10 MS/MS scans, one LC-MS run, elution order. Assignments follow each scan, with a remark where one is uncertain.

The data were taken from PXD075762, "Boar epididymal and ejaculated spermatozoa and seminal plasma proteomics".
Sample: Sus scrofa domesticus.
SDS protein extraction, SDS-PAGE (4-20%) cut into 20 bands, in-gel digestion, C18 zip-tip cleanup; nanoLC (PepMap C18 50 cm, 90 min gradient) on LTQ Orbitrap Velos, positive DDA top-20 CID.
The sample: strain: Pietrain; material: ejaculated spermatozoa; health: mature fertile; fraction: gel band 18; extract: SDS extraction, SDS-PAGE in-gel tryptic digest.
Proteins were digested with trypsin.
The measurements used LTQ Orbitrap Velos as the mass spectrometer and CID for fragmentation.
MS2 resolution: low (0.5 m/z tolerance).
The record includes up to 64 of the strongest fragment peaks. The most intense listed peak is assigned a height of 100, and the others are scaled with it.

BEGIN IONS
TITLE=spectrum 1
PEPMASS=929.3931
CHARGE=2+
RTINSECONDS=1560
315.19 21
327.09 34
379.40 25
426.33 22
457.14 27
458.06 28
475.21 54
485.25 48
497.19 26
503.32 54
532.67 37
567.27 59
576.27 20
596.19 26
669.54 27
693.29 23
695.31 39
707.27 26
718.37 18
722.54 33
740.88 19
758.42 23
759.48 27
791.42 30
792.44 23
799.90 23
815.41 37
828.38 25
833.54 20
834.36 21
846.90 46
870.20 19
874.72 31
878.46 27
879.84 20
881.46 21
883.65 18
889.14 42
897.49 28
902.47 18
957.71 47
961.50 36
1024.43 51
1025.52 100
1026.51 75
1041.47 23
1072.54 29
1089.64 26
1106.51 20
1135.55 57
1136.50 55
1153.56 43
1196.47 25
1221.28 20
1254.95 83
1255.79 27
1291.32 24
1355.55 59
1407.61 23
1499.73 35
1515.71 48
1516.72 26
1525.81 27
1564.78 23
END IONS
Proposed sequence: GEGVC(+57.02)TTQN(+0.98)SQQC(+57.02)M(+15.99)LK
Match confidence: 50%
Alternatives: GEGVC(+57.02)TTQNSQ(+0.98)QC(+57.02)M(+15.99)LK - 25%; GEGVC(+57.02)TTQ(+0.98)NSQQC(+57.02)M(+15.99)LK - 10%
The fragments leave the site open.
Protein match: Acrosomal vesicle protein 1 (ACRV1, D3K5J6)
Explained peaks for the first candidate: y4 567.27, y5 695.31, y8 1025.52, y9 1153.56, y10 1254.95, y11 1355.55, y12 1515.71, y12^2 758.42, b5 503.32, b8 833.54, y11-18^2 669.54, b5-18 485.25, b8-18 815.41, a4 315.19, a5 475.21, a6 576.27, y8 13C 1026.51, y10 13C 1255.79, y12 13C 1516.72

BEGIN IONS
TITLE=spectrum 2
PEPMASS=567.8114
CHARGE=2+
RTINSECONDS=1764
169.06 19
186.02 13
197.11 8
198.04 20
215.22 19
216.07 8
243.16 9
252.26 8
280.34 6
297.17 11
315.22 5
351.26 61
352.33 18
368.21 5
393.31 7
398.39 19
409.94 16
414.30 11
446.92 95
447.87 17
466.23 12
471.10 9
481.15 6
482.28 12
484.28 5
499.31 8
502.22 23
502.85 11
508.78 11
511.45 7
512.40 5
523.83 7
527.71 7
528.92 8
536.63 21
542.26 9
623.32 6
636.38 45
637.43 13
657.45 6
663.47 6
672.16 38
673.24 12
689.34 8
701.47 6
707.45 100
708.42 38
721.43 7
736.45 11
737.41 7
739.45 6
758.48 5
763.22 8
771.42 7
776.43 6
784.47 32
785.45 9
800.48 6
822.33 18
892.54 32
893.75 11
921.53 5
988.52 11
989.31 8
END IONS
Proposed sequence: LEK(+57.02)AGLDGFK
Match confidence: 90%
Modifications: carbamidomethylation on K3
Elemental formula: C51H83N13O16
Calculated mass: 1133.6081 Da
Share of listed intensity explained: 53%
Explained peaks: y3 351.26, y4 466.23, y6 636.38, y7 707.45, y8 892.54, y8^2 446.92, y9^2 511.45, b2 243.16, b4 499.31, b7 784.47, b9 988.52, y7-18 689.34, b4-17 482.28, a2 215.22, y3 13C 352.33, y6 13C 637.43, y7 13C 708.42, b7 13C 785.45

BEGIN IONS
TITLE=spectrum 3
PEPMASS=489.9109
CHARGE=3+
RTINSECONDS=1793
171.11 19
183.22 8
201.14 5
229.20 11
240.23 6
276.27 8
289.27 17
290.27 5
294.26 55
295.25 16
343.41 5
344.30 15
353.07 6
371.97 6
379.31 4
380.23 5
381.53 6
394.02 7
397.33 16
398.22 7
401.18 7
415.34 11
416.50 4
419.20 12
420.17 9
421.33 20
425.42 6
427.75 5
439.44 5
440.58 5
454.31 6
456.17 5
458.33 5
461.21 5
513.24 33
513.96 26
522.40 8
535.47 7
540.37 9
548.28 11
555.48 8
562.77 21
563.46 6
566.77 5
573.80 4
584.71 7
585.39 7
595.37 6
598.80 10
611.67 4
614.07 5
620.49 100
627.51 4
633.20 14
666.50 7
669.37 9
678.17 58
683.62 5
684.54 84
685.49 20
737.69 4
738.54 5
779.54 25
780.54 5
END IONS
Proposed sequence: IDDVAIVGHSD(+57.02)NR
Match confidence: 65%
Alternatives: IDDVAIVGH(+57.02)SDNR - 5%
The fragments leave the site open.
Explained peaks for the first candidate: y2 289.27, y4 548.28, y7^2 421.33, y9^2 513.24, y10^2 562.77, y11^2 620.49, y12^2 678.17, b2 229.20, b3 344.30, b6 627.51, a4 415.34

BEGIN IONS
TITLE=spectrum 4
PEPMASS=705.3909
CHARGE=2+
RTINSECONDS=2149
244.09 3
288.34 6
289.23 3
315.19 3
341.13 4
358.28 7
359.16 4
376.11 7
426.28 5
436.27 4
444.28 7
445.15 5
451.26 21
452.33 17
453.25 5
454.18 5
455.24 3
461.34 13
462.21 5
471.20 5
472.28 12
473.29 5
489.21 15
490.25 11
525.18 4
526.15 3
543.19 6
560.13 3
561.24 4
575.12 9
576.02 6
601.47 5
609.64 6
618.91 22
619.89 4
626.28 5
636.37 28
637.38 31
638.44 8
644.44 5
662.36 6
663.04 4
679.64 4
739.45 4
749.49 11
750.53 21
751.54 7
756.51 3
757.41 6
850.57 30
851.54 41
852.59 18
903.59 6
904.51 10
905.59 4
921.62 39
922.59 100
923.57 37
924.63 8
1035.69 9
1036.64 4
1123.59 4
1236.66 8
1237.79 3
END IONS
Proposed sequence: SSSNIATIK(+57.02)YLR
Match confidence: 75%
Explained peaks: y2 288.34, y3 451.26, y4 636.37, y5 749.49, y6 850.57, y7 921.62, y9^2 575.12, b4 376.11, b5 489.21, b6 560.13, y7-18 903.59, y7-17 904.51, b3-18 244.09, b5-18 471.20, b5-17 472.28, b6-17 543.19, b8-18 756.51, b8-17 757.41, y7^2 or a5 461.34, b5-17 13C 473.29, y7-17 13C 905.59

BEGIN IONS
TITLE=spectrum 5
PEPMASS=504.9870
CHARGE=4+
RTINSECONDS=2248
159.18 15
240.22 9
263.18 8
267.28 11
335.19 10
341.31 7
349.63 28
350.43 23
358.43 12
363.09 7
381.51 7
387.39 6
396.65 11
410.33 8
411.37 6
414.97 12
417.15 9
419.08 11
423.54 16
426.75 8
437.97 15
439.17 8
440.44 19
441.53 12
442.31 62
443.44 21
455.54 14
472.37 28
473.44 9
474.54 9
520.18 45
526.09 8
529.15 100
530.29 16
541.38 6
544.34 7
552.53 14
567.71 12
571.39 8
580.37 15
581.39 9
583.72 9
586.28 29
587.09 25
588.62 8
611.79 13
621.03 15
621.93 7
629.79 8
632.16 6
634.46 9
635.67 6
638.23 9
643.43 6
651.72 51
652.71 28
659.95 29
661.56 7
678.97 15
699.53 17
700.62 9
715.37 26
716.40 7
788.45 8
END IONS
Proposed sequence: LGRN(+0.98)EKFDFGHWGHC(+57.02)R
Match confidence: 95%
Modifications: deamidation on N4 and carbamidomethylation on C15
Elemental formula: C89H125N29O24S
Calculated mass: 2015.9173 Da
Share of listed intensity explained: 44%
Explained peaks: y2 335.19, y5 715.37, y5^2 358.43, y6^2 426.75, y9^2 586.28, y10^2 659.95, y12^2 788.45, b4 442.31, b5 571.39, b6 699.53, b11^2 651.72, y3 or b8-18^2 472.37, y4 or y8^2 529.15, imm. W 159.18, b4 13C 443.44, b6 13C 700.62, y5 13C 716.40

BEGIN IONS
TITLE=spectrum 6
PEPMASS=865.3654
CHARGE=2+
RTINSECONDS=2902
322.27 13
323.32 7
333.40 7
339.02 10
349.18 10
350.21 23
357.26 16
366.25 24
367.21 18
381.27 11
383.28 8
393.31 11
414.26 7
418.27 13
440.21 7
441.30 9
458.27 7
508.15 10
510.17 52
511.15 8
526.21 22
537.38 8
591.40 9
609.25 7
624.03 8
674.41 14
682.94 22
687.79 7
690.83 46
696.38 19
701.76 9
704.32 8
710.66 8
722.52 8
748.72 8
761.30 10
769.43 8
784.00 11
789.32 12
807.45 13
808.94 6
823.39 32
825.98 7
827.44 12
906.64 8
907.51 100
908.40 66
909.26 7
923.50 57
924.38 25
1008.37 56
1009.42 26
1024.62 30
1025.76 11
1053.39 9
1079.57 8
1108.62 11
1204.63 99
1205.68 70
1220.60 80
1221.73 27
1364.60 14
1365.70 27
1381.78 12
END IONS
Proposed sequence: YW(+15.99)C(+57.02)PVTPNYDQDR
Match confidence: 70%
Explained peaks: y3 418.27, y5 696.38, y7 907.51, y8 1008.37, y10 1204.63, y11 1364.60, y11^2 682.94, y12^2 784.00, b2 366.25, b3 526.21, b6 823.39, b2-17 349.18, b3-18 508.15, b5-18 704.32, y7 13C 908.40, y8 13C 1009.42, y10 13C 1205.68

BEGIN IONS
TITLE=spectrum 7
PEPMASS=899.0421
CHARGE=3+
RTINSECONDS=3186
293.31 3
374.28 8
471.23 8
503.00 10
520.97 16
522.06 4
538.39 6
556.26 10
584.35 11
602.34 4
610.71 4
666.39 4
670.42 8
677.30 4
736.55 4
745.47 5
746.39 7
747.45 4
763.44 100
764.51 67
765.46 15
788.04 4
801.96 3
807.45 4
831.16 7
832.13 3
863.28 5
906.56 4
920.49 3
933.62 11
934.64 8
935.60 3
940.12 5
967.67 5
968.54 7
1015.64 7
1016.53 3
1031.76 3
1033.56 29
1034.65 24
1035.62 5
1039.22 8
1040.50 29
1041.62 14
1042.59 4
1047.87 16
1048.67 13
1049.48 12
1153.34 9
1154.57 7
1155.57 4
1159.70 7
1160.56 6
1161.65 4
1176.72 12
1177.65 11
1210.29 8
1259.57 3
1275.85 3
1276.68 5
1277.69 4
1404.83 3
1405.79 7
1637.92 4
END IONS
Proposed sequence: EM(+15.99)DPIC(+57.02)GTN(+0.98)GKSYANPC(+57.02)IFC(+57.02)SEK
Match confidence: 75%
Alternatives: EM(+15.99)DPIC(+57.02)GTNGKSYAN(+0.98)PC(+57.02)IFC(+57.02)SEK - 10%
The fragments leave the site open.
Explained peaks for the first candidate: y5 670.42, y8 1040.50, y8^2 520.97, y14^2 831.16, y17^2 967.67, y18^2 1047.87, b5 602.34, b8 920.49, b11^2 610.71, b4-18 471.23, b5-18 584.35, y21^2 or b21^2 1210.29, y8 13C 1041.62

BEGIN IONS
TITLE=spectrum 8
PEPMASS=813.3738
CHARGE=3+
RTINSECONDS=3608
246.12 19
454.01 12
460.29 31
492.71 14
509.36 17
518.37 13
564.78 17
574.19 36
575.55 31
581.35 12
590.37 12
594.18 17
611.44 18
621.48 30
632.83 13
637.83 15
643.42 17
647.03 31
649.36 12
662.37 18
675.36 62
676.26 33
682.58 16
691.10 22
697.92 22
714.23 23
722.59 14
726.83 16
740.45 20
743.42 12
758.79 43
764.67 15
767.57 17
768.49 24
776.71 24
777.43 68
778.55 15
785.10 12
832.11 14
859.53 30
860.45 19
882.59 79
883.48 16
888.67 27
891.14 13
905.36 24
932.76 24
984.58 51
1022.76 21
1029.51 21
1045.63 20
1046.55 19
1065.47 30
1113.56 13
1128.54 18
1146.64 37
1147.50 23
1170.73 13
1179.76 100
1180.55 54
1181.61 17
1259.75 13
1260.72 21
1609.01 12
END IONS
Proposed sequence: RGM(+15.99)GAWPSWTLNC(+57.02)QN(+0.98)SDTLAR
Match confidence: 65%
Alternatives: RGMGAW(+15.99)PSWTLNC(+57.02)QN(+0.98)SDTLAR - 20%; RGM(+15.99)GAWPSWTLNC(+57.02)Q(+0.98)NSDTLAR - 15%
The fragments leave the site open.
Protein match: Lysozyme like 4 (LYZL4, A0A8D1GZ77)
Explained peaks for the first candidate: y2 246.12, y4 460.29, y5 575.55, y6 662.37, y7 777.43, y8 905.36, y9 1065.47, y10 1179.76, y10^2 590.37, y11^2 647.03, y15^2 882.59, b6 675.36, b8 859.53, b9 1045.63, b10 1146.64, b10^2 574.19, b11 1259.75, b13^2 767.57, b16^2 932.76, y10-18^2 581.35, b10-18 1128.54, b10-18^2 564.78, b11-18^2 621.48, b6 13C 676.26, y7 13C 778.55, b8 13C 860.45, b10 13C 1147.50

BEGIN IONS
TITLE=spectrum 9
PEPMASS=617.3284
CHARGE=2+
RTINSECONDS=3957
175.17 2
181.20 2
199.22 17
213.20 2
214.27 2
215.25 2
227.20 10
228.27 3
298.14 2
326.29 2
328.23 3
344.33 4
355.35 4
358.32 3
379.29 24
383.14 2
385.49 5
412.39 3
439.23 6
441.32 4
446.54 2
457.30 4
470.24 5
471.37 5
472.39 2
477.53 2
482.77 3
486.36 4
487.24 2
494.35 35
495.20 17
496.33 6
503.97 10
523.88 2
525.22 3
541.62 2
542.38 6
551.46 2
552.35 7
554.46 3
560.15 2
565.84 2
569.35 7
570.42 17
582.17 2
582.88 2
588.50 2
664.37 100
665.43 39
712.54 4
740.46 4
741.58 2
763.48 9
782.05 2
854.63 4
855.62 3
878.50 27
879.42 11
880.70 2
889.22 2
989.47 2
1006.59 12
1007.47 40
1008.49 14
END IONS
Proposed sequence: LLQ(+0.98)DVGLDGFR
Match confidence: 65%
Alternatives: LLQDVGLDGFR at M+1 - 25%
A deamidated peptide is hard to tell from a heavier isotope of the unmodified one.
Explained peaks for the first candidate: y1 175.17, y3 379.29, y4 494.35, y6 664.37, y7 763.48, y8 878.50, y9 1007.47, b2 227.20, b5 570.42, b7 740.46, y9-18 989.47, b5-18 552.35, a2 199.22, a3 328.23, a5 542.38, y6 13C 665.43, b7 13C 741.58, y8 13C 879.42, y9 13C 1008.49

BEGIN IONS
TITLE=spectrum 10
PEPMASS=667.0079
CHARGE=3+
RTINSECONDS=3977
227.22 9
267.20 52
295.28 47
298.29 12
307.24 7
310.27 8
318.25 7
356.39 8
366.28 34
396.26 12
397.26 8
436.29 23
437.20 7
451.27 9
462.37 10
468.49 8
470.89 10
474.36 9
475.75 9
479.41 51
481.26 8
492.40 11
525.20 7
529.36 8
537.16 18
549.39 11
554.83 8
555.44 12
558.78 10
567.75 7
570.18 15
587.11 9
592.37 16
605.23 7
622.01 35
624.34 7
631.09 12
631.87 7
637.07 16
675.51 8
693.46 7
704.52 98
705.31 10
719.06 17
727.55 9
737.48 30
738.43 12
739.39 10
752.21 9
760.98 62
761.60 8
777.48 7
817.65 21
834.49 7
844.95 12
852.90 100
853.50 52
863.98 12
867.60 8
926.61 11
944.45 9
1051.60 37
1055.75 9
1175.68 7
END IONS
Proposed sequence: FFALLTPTWK(+57.02)AETTC(+57.02)R
Match confidence: 70%
Explained peaks: y3 436.29, y4 537.16, y6 737.48, y8^2 554.83, y9^2 605.23, y11^2 704.52, y12^2 760.98, y13^2 817.65, y14^2 852.90, y15^2 926.61, b2 295.28, b3 366.28, b4 479.41, b5 592.37, b6 693.46, y2-17 318.25, y12-18^2 752.21, b6-18 675.51, a2 267.20, a4 451.27, y3 13C 437.20, y6 13C 738.43